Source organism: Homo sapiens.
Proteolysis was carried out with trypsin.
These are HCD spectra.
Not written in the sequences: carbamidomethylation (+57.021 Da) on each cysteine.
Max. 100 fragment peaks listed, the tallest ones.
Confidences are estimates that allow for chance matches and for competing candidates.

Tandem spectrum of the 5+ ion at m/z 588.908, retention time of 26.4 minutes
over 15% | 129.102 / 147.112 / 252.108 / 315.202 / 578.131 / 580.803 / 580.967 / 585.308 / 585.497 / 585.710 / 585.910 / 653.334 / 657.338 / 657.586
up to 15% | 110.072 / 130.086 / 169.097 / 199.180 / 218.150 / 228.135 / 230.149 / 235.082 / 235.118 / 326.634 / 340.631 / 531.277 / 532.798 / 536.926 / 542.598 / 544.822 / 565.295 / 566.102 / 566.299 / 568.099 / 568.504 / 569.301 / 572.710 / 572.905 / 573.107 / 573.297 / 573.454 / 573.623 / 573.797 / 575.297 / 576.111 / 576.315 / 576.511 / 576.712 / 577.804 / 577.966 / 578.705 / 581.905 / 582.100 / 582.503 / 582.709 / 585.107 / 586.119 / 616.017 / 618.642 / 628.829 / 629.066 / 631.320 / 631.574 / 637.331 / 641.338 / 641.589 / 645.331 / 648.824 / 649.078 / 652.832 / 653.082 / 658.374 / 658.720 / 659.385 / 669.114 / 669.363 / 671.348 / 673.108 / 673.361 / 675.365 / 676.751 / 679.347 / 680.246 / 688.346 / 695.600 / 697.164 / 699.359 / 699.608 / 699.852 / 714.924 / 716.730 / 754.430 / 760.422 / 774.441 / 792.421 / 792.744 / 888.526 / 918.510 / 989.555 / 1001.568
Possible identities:
- NHSM(ox)GHISSKSSDKLNLVTKTKTDPAK [confident]
PTMs: oxidation on M4
Theoretical neutral mass: 2939.5135 Da
Explained intensity: 39%
Protein: WD repeat-containing protein 20 (WDR20, Q8TBZ3)
Residues: 481-507
Species: Homo sapiens
Neutral mass: 2939.504 Da
Fragment assignments: 110.072 Imm-H, 129.102 y1-H2O+, 130.086 y1-NH3+, 147.112 y1+, 218.150 y2+, 235.082 b2-NH3+, 252.108 b2+, 315.202 y3+, 340.631 b6++, 531.277 y5+, 542.598 b15+++, 544.822 y10++, 566.102 y26^5, 566.299 y26^5 isotope, 576.111 precursor-CH4SO^5, 576.315 precursor-CH4SO^5 isotope, 576.511 precursor-CH4SO^5 2nd isotope, 576.712 precursor-CH4SO^5 3rd isotope, 585.308 precursor-H2O^5, 585.497 precursor-NH3^5, 616.017 y17+++, 658.374 y12++, 658.720 y18+++, 659.385 y6+, 680.246 b6+, 714.924 y13++, 716.730 y20+++, 754.430 y21+++, 760.422 y7+, 888.526 y8+, 989.555 y9+